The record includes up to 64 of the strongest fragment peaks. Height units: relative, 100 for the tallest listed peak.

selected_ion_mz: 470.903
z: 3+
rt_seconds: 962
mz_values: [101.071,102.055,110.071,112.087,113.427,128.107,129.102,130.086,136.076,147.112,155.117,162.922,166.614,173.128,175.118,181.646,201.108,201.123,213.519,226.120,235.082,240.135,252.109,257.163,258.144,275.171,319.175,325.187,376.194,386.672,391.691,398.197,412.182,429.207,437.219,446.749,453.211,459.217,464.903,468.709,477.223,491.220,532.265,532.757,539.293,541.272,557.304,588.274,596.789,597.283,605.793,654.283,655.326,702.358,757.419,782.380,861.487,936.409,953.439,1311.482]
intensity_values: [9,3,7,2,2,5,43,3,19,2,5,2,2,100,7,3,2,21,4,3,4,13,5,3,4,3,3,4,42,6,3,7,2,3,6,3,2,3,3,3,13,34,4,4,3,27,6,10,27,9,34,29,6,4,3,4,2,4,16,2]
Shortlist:
1. TVEKGNKYDGSGR (confident, 99%)
Modified residues: none; Elemental formula: C58H95N19O22; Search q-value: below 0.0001; Protein: Low-density lipoprotein receptor-related protein 2 (Lrp2, A2ARV4); Protein positions: 3431-3443; Measured neutral mass: 1409.687 Da; Order not fixed by the main ion series: S11-G12
Identified fragments:
mz,ion
102.06,Imm-E
112.09,Imm-R-NH3
136.08,Imm-Y
173.13,a2
175.12,y1
201.12,b2
258.14,b5 2+
319.18,y3
376.19,y4
391.69,y7 2+
429.21,int. EKGN
437.22,y12 3+
464.90,precursor-H2O 3+
468.71,y9-NH3 2+
477.22,y9 2+
491.22,y5
532.27,y10-H2O 2+
532.76,y10-NH3 2+
541.27,y10 2+
596.79,y11-H2O 2+
597.28,y11-NH3 2+
605.79,y11 2+
654.28,y6
655.33,y12 2+
757.42,b7
782.38,y7
936.41,y9-NH3
953.44,y9

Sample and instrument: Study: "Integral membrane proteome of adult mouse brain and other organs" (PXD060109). In terms of species, the sample is from Mus musculus. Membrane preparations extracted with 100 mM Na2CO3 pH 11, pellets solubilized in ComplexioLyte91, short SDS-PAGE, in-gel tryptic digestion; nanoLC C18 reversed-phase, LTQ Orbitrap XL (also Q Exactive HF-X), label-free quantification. Digestion protease: trypsin.